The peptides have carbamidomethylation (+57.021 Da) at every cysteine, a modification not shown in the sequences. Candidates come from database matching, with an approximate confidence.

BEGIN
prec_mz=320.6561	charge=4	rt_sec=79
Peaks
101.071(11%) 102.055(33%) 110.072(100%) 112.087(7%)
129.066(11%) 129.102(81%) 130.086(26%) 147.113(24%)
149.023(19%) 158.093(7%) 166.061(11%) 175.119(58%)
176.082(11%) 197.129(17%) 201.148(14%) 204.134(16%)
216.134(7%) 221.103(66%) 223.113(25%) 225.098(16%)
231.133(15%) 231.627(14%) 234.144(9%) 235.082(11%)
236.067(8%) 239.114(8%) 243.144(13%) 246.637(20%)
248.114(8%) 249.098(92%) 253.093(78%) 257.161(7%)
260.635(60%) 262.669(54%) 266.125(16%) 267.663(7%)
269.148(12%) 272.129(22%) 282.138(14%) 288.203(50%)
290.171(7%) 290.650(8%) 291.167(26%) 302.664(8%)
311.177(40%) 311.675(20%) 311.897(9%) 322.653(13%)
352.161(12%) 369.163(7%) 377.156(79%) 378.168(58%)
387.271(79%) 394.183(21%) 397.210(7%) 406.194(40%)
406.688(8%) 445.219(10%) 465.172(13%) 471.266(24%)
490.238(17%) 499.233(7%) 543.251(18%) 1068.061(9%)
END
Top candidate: QHQIETHDSGK, 99%
Mods: none; Molecular formula: C52H82N18O20; Precursor mass error: +0.0 ppm; Matched intensity: 44%; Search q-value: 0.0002; Measured neutral mass: 1278.595 Da
Matched peaks: y1 = 147.11 | y2 = 204.13 | y3 = 291.17 | y4 = 406.19 | y5 = 543.25 | y5^2 = 272.13 | y6^2 = 322.65 | b2 = 266.13 | b3 = 394.18 | y1-18 = 129.10 | y1-17 = 130.09 | y7-18^2 = 378.17 | y9-17^2 = 499.23 | b2-18 = 248.11 | b2-17 = 249.10 | b3-17 = 377.16 | b4-17 = 490.24 | a1 = 101.07 | E immonium = 102.06 | H immonium = 110.07

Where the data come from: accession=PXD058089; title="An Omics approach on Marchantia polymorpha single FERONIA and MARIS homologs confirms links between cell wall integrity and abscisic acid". The sample is from Marchantia polymorpha. Cleaved with trypsin. Acquisition details: instrument Q Exactive Plus, fragmentation HCD.